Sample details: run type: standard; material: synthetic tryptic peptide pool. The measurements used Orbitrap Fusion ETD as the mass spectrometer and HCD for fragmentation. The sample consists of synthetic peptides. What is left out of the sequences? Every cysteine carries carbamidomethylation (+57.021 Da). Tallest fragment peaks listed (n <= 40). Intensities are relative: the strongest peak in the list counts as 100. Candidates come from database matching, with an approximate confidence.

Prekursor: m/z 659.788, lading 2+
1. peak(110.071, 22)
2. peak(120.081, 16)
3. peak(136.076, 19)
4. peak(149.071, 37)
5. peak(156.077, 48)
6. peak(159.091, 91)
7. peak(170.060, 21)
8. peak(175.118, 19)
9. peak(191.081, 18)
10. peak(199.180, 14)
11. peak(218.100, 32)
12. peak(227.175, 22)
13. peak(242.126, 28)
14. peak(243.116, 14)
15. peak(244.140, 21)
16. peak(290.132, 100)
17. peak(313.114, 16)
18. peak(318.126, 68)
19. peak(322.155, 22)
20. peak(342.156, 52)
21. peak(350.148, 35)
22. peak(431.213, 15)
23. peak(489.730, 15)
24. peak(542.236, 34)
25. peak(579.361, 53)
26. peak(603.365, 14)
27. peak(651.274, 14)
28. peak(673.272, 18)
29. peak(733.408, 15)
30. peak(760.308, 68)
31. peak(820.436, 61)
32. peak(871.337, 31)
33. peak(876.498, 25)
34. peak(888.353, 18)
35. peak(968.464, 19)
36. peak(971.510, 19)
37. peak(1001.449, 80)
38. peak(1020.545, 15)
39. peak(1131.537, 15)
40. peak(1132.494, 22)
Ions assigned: y1 +H at 156.077 | y2 +W at 342.156 | y4 +AE at 542.236 | y5 +M at 673.272 | y6 +S at 760.308 | y8 +LQ at 1001.449 | y9 +M at 1132.494 | b2 +WM at 318.126 | b3 +L at 431.213 | y7-NH3 at 871.337 | a2 at 290.132 | prec-NH3^2 at 651.274 | imm H at 110.071 | imm W at 159.091
Ranking:
1) WMLQSMAEWH (0.99)
Modified residues: none
Intensity explained: 52%
Bond coverage: 8 of 9
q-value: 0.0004
Peptide ends: one end was not made by the enzyme
Residues the ladder does not order: A7-E8